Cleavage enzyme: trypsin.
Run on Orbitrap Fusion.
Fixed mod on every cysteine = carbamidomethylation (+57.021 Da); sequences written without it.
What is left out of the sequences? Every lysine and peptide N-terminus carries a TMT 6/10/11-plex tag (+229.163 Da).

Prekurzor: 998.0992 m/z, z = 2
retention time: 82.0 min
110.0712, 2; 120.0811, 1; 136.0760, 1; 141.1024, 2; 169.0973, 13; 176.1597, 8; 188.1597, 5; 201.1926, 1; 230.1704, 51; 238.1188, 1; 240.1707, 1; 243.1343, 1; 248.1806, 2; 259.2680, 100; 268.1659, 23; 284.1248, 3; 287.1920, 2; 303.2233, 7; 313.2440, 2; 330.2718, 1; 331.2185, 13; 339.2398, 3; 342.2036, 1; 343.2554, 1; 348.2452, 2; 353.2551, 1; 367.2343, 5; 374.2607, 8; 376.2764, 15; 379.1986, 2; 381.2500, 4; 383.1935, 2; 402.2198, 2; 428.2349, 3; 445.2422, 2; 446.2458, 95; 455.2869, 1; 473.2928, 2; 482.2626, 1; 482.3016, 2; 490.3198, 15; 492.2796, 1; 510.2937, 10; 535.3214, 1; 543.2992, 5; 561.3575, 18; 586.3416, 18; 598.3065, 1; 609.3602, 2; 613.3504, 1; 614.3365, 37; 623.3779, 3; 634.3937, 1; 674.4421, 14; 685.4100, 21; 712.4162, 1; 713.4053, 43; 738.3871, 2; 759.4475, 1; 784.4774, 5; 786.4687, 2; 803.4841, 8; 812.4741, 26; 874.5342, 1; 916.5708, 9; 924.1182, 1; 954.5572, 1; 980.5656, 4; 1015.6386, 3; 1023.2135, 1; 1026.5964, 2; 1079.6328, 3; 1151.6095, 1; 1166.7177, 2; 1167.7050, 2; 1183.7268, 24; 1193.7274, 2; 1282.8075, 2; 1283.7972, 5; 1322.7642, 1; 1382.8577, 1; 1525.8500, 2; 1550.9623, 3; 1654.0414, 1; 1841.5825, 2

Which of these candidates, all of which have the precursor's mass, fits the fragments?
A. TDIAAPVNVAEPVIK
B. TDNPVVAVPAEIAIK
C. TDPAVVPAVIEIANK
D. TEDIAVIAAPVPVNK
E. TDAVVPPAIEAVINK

Answer: C
Count the b and y ions that match: 3 for A, 3 for B, 17 for C, 3 for D and 8 for E.

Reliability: 99%
Interpreted peaks: 376.2764 -> y1; 490.3198 -> y2; 561.3575 -> y3; 674.4421 -> y4; 803.4841 -> y5; 916.5708 -> y6; 1015.6386 -> y7; 1183.7268 -> y9; 1282.8075 -> y10; 331.2185 -> b1; 446.2458 -> b2; 543.2992 -> b3; 614.3365 -> b4; 713.4053 -> b5; 812.4741 -> b6; 980.5656 -> b8; 1079.6328 -> b9; 473.2928 -> y2-NH3; 428.2349 -> b2-H2O; 303.2233 -> a1; 586.3416 -> a4; 685.4100 -> a5; 784.4774 -> a6; 141.1024 -> int PA-CO; 169.0973 -> int PA; 243.1343 -> int IE; 268.1659 -> int PAV; 284.1248 -> int DPA; 342.2036 -> int VIE; 367.2343 -> int PAVV; 381.2500 -> int PAVI; 383.1935 -> int DPAV; 455.2869 -> int VIEI; 510.2937 -> int PAVIE; 535.3214 -> int PAVVPA; 623.3779 -> int PAVIEI; 230.1704 -> intact tag